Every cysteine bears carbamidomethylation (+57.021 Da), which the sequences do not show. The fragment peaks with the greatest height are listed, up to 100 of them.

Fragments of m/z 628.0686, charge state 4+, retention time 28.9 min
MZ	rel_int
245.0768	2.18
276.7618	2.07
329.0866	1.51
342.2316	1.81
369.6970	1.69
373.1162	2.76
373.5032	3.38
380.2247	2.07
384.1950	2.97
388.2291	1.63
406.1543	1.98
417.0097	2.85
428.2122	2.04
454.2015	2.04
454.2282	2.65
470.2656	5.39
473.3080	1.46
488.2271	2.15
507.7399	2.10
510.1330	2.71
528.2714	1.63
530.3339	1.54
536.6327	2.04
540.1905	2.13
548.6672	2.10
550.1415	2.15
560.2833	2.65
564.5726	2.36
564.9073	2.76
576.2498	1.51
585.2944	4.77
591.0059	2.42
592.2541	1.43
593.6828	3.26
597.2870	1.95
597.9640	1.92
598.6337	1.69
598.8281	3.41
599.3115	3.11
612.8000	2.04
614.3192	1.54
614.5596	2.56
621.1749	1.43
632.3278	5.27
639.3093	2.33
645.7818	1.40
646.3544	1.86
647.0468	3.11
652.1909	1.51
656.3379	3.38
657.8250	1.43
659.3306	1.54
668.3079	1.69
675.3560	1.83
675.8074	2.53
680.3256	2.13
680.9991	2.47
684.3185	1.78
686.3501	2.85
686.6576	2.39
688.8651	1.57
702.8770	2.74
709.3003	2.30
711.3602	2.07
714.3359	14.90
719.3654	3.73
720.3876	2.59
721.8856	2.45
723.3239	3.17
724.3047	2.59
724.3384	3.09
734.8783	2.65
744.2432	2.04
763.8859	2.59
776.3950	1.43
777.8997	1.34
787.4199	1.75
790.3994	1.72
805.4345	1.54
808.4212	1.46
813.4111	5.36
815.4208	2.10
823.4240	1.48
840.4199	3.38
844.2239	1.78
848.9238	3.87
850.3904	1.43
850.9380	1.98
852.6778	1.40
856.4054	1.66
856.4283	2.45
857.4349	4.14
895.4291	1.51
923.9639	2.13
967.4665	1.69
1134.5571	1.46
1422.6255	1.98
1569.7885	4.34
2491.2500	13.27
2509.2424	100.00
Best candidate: RALEDEVQEKDVLQHSNTELR (99%)
Modifications: none | Chemical formula: C104H173N33O39 | Theoretical neutral mass: 2508.2568 Da | Precursor mass error: -4.6 ppm | Share of listed intensity explained: 47% | Neutral mass: 2508.245 Da | Stretches of unproven order: R1-E4, Q8-E9, V12-Q14, N17-R21
What each peak is:
b(4): 470.2656
b(5): 585.2944
y(10)^2: 598.8281
y(15)^3: 599.3115
y(5)-H2O: 614.3192
y(5): 632.3278
y(11)^2: 656.3379
b(6): 714.3359
y(6): 719.3654
y(12)^2: 720.3876
y(13)-NH3^2: 776.3950
b(7): 813.4111
y(14)-NH3^2: 840.4199
y(14)^2: 848.9238
y(7): 856.4283
y(8)-NH3: 967.4665
precursor: 2509.2424

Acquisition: Material from Mus musculus was analysed. Experimental condition: strain: C57BL/6; material: lung; extract: extracellular matrix. For digestion, trypsin was used. Which instrument? Q Exactive HF.